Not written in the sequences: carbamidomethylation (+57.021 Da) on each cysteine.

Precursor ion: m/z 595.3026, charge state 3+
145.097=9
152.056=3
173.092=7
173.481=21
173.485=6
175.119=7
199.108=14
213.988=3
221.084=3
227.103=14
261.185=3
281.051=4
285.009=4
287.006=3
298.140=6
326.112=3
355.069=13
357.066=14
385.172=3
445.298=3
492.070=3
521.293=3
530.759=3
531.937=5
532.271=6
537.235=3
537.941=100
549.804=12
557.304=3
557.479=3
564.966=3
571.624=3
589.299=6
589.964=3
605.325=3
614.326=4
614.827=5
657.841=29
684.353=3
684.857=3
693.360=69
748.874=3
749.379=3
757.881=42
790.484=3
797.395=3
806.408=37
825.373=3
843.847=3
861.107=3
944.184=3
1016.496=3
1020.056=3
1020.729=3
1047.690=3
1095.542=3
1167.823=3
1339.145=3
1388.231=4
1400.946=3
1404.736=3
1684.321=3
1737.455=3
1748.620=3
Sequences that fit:
1) ATPEASEGGATVRPVGER	99%
Mods: none; Formula: C73H122N24O28; Theoretical neutral mass: 1782.8860 Da; Precursor mass error: -0.0 ppm; Bonds covered: 10 of 17; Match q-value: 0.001; Protein match: UVR domain-containing protein (CHLRE_02g113700v5, A0A2K3E3A4); Species: Chlamydomonas reinhardtii; Measured neutral mass: 1782.886 Da; Specificity: one end was not made by the enzyme
Peak assignments:
a2: 145.097
b2: 173.092
y1: 175.119
int TP: 199.108
int PE: 227.103
int PEA: 298.140
int PEAS: 385.172
y10++: 521.293
y16+++: 537.941
y11++: 549.804
y5: 557.304
y17+++: 571.624
p-H2O+++: 589.299
y12-H2O++: 605.325
y12++: 614.326
y12++ isotope: 614.827
y13++: 657.841
y14-H2O++: 684.353
y14-H2O++ isotope: 684.857
y14++: 693.360
y15-H2O++: 748.874
y15-H2O++ isotope: 749.379
y15++: 757.881
y16-H2O++: 797.395
y16++: 806.408

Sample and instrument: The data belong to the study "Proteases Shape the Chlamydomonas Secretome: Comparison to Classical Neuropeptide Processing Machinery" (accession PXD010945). The material is from Chlamydomonas reinhardtii. Recorded for this sample: material: soluble secretome of mating gametes; extract: SDS-PAGE gel slice, tryptic digest. Peptides were produced with trypsin as the protease. Mass spectrometer: Orbitrap Fusion. Fragmentation method: HCD.